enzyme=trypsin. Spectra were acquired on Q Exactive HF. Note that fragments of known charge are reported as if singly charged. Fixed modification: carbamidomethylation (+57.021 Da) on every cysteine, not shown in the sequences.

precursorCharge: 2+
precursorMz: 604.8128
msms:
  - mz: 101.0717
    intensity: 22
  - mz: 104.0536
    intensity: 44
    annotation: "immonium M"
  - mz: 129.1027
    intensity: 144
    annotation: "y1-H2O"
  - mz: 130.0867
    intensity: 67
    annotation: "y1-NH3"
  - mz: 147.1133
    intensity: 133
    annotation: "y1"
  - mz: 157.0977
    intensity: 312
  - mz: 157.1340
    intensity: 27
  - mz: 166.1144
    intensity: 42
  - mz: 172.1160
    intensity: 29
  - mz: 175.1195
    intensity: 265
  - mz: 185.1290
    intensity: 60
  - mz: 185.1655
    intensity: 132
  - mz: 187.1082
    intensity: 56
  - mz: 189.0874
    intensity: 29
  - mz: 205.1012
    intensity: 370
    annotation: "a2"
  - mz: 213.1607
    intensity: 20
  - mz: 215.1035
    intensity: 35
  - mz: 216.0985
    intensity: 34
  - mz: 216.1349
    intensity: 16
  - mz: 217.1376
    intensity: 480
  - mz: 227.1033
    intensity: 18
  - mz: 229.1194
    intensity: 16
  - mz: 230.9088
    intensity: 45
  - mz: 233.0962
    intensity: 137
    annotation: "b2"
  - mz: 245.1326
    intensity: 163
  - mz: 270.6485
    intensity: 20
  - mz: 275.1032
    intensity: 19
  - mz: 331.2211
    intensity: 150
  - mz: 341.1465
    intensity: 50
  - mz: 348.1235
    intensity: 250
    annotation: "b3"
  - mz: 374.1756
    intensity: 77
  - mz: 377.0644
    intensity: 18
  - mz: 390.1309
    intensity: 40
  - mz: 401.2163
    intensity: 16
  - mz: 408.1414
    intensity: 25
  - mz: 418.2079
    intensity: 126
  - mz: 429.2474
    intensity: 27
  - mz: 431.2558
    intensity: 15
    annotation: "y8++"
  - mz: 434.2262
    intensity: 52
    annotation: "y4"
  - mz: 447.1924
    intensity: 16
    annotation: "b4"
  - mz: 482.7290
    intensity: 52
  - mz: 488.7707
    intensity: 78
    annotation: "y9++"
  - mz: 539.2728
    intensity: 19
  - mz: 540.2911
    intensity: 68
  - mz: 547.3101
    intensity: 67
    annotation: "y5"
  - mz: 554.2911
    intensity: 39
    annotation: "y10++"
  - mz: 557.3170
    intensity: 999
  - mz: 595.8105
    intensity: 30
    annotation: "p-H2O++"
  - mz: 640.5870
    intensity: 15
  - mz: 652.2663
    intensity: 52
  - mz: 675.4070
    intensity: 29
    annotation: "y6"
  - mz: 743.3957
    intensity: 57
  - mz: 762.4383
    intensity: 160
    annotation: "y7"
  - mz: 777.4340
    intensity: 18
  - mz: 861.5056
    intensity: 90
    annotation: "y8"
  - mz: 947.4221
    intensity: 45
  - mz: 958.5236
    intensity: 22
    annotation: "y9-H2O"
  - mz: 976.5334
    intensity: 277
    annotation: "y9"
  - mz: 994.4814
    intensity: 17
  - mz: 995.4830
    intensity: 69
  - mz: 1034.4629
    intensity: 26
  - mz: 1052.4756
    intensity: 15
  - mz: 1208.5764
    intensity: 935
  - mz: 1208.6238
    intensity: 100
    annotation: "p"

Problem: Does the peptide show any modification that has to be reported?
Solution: The answer is no.

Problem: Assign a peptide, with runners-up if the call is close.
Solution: TMDVSKLSAEK, 99%

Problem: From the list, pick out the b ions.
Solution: b2, b3 and b4.

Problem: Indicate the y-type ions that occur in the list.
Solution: y1, y4, y5, y6, y7, y8, y9 and y10.

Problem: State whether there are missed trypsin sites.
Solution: No cut occurred after K6, so the count is 1.

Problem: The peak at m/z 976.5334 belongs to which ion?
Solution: Peak m/z 976.5334 -> y9: the last 9 residues (DVSKLSAEK), charge 1+.